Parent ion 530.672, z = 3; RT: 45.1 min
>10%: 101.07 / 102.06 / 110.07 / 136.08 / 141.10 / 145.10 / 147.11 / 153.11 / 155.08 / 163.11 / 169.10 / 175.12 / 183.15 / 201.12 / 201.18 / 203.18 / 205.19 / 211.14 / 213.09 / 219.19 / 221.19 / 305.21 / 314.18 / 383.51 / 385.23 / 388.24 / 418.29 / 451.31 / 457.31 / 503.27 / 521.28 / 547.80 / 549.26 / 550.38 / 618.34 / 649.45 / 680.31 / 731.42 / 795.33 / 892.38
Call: (itraq8)-TDPIPIVVK(itraq8) [0.99]
Calculated mass: 1589.0014 Da
Share of listed intensity explained: 33%
Cleavages seen: 6 of 8
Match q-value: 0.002
Neutral mass: 1588.994 Da
Order not fixed by the main ion series: T1-D2, P5-I6
Ion assignments: 451.31: y1 | 550.38: y2 | 649.45: y3 | 521.28: b2 | 618.34: b3 | 731.42: b4 | 503.27: b2-H2O | 305.21: intact tag

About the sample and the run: Sample organism: Capra hircus. Experimental condition: strain: Anhui white goat; material: ovary; itraq mix: prepubertal and pubertal ovaries. The proteins had been digested by trypsin. The instrument in this experiment was Q Exactive HF.